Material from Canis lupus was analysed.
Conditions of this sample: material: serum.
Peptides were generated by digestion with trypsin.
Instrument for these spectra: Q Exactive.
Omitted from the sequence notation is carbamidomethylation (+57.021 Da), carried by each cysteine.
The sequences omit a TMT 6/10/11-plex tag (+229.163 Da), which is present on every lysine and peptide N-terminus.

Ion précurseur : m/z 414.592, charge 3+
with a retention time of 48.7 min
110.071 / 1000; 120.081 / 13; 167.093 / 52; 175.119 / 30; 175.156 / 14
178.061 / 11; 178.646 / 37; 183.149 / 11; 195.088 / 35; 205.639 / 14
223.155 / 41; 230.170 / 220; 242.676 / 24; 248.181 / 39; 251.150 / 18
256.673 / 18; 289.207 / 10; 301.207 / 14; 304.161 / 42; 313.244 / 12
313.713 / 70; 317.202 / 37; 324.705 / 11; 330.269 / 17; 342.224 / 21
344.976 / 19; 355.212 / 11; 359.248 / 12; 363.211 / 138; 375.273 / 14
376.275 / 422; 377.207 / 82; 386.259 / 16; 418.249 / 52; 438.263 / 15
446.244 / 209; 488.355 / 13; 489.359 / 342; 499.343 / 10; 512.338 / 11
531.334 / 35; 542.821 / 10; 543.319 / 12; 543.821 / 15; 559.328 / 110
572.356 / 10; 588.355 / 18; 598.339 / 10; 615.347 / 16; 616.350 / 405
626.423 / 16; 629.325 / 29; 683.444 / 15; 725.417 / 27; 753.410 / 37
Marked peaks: 376.28 [y1], 489.36 [y2], 626.42 [y3], 313.71 [y3^2], 683.44 [y4], 342.22 [y4^2], 317.20 [b1], 446.24 [b2], 559.33 [b3], 616.35 [b4], 753.41 [b5], 377.21 [b5^2], 359.25 [y1-NH3], 598.34 [b4-H2O], 289.21 [a1], 418.25 [a2], 531.33 [a3], 588.36 [a4], 725.42 [a5], 167.09 [int(GH-CO)], 195.09 [int(GH)], 223.16 [int(HI-CO)], 251.15 [int(HI)], 110.07 [immonium H], 230.17 [cleaved tag]
First choice: SELGHIK
Conf.: 99%
Modifications: only the fixed ones
Calculated monoisotopic mass: 1240.7545 Da
Explained intensity: 84%
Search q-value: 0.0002
Order not shown by the fragments: none